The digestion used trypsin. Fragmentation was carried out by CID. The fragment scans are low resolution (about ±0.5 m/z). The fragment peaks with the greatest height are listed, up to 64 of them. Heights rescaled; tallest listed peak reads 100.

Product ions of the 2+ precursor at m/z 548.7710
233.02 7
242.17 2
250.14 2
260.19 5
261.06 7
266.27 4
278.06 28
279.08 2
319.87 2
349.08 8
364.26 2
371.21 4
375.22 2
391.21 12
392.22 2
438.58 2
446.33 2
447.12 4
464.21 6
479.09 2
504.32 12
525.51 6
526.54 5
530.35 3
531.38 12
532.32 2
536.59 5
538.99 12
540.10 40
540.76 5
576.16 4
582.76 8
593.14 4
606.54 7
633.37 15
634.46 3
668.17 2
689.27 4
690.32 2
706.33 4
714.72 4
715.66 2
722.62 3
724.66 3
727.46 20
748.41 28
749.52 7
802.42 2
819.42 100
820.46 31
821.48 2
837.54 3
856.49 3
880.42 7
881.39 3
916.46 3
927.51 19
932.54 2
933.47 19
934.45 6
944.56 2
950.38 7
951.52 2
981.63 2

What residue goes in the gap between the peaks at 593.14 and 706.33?
The interval measures 113.19 and matches leucine or isoleucine (L/I), residue mass 113.08.

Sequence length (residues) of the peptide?
It contains 9 residues.

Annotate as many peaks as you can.
819.42 = y7 | 540.10 = parent-18(2+) | 820.46 = y7 isotope | 278.06 = b2 | 748.41 = y6 | 933.47 = y8 | 633.37 = y5 | 391.21 = y3 | 504.32 = y4 | 349.08 = b3 | 749.52 = y6 isotope | 950.38 = b8 | 261.06 = b2-17 | 464.21 = b4 | 934.45 = y8 isotope | 447.12 = b4-17 | 706.33 = b6 | 593.14 = b5 | 689.27 = b6-17 | 576.16 = b5-17 | 634.46 = y5 isotope | 916.46 = y8-17 | 242.17 = y2-18 | 250.14 = a2 | 951.52 = b8 isotope | 392.22 = y3 isotope | 690.32 = b6-17 isotope

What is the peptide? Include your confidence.
  YNADEIMIK, 99%

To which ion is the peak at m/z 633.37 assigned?
For m/z 633.37, the assignment is y5: the last 5 residues (EIMIK), charge 1+.

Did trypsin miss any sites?
Missed sites: 0.

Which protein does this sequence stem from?
Metal-dependent carboxypeptidase (SAMN02745229_03509, A0A1M6DD44, Butyrivibrio fibrisolvens), residues 465 to 473.